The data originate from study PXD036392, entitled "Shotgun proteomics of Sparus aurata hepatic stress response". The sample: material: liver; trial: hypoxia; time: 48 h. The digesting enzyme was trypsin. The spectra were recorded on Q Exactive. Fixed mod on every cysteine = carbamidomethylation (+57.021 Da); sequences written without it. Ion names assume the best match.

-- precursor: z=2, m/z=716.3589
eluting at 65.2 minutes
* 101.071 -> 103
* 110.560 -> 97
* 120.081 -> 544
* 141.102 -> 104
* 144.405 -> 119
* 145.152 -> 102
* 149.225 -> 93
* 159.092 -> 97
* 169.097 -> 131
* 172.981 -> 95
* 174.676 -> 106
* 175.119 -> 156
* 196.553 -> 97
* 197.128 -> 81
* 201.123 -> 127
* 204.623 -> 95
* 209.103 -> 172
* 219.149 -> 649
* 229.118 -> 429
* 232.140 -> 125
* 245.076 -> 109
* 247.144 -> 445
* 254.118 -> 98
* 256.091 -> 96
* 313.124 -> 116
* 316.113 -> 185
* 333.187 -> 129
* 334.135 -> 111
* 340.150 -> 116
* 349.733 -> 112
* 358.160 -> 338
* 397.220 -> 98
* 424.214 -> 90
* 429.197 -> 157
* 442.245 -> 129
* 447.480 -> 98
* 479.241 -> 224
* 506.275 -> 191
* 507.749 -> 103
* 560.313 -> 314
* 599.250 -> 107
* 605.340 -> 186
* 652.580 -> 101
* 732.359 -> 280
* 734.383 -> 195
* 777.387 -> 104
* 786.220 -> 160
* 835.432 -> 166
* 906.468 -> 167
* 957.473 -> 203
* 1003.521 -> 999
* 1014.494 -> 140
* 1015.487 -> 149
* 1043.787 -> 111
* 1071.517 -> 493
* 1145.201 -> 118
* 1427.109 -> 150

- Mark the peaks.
  175.119 is y(1)+ | 506.275 is y(4)+ | 605.340 is y(5)+ | 734.383 is y(6)+ | 835.432 is y(7)+ | 906.468 is y(8)+ | 1003.521 is y(9)+ | 229.118 is b(2)+ | 358.160 is b(3)+ | 429.197 is b(4)+ | 340.150 is b(3)-H2O+ | 201.123 is a(2)+ | 316.113 is internal DEA

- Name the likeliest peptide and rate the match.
  LDEAPATEVVMTR, probability 99%

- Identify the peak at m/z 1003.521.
  The peak at m/z 1003.521 comes from y(9)+, that is, the last 9 residues (PATEVVMTR), charge 1+.